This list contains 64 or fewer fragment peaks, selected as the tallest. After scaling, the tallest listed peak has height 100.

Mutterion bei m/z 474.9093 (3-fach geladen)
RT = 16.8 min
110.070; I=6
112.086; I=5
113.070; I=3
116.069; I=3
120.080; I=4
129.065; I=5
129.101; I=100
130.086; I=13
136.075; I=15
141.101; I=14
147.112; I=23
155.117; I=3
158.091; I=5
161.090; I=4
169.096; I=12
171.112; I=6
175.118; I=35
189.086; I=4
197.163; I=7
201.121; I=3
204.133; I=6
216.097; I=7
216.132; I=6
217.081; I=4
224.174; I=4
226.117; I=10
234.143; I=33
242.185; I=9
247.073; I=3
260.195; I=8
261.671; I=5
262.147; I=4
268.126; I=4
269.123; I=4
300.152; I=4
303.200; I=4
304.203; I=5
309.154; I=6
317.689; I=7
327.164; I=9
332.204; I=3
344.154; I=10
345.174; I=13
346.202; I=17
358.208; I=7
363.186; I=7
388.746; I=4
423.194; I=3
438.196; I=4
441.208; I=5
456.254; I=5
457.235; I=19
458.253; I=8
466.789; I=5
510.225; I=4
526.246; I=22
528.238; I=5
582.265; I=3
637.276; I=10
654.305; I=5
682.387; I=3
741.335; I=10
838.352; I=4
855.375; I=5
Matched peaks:
129.101  y1-H2O
130.086  y1-NH3
136.075  immonium Y
147.112  y1
216.132  y2-H2O
224.174  b2-H2O
226.117  int. PAG
234.143  y2
242.185  b2
327.164  int. PAGT
344.154  int. AGTN
345.174  y3-H2O
363.186  y3
441.208  int. PAGTN
526.246  y4
528.238  int. PAGTNS
582.265  y11-H2O 2+
637.276  y5-NH3
654.305  y5
682.387  b7
741.335  y6
838.352  y7-NH3
855.375  y7
Ranked matches:
#1 KIPAGTNSQYESK	confident, 99%
Modifications: none
Elemental formula: C61H99N17O22
Error: -6.3 ppm
Intensity explained: 55%
Neutral mass: 1421.706 Da

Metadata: Protein cleavage by trypsin. Spectra were recorded on Orbitrap Exploris 480 using HCD fragmentation.